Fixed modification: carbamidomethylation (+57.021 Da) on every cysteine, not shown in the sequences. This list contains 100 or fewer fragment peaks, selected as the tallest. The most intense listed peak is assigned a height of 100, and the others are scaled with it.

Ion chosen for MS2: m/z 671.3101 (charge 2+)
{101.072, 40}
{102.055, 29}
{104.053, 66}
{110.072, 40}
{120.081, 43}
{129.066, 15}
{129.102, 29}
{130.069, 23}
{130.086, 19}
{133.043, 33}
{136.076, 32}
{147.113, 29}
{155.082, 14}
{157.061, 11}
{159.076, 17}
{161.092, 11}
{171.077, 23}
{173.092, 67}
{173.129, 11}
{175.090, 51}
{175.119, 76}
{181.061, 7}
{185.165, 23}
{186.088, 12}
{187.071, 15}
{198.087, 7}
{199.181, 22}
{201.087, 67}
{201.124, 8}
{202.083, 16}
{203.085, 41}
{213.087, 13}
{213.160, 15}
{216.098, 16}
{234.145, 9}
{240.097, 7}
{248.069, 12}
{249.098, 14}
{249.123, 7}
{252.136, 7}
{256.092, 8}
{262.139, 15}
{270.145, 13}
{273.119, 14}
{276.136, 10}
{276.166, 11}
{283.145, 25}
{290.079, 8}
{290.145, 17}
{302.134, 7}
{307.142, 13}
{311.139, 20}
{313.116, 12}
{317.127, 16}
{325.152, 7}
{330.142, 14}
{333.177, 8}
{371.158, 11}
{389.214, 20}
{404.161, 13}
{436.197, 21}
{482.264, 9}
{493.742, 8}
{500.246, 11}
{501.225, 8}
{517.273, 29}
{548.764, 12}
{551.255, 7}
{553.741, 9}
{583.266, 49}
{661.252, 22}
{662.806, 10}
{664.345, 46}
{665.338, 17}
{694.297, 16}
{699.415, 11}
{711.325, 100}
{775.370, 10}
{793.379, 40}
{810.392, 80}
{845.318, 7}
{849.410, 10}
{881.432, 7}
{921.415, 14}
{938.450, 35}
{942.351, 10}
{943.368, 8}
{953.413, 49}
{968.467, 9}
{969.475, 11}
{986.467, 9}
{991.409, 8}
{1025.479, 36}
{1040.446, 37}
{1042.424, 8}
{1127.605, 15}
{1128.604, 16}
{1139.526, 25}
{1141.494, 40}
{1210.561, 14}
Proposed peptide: MANSQVQFCTR
Est. probability: 0.99
Other contenders: none found
Modifications: only the fixed ones | Chemical formula: C54H88N18O18S2 | Theoretical neutral mass: 1340.5965 Da
Ion assignments: {"101.072": "Imm-Q", "104.053": "Imm-M", "120.081": "Imm-F", "133.043": "Imm-C(cam)", "175.090": "a2", "175.119": "y1", "203.085": "b2", "273.119": "int. ANS", "276.166": "y2", "317.127": "b3", "330.142": "int. NSQ", "404.161": "b4", "436.197": "y3", "583.266": "y4", "694.297": "y5-NH3", "711.325": "y5", "810.392": "y6", "921.415": "y7-NH3", "938.450": "y7", "1025.479": "y8", "1139.526": "y9", "1210.561": "y10"}

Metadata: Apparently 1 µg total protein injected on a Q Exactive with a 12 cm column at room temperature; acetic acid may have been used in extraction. Proteolytic enzyme: trypsin. Fragment ions were generated by HCD.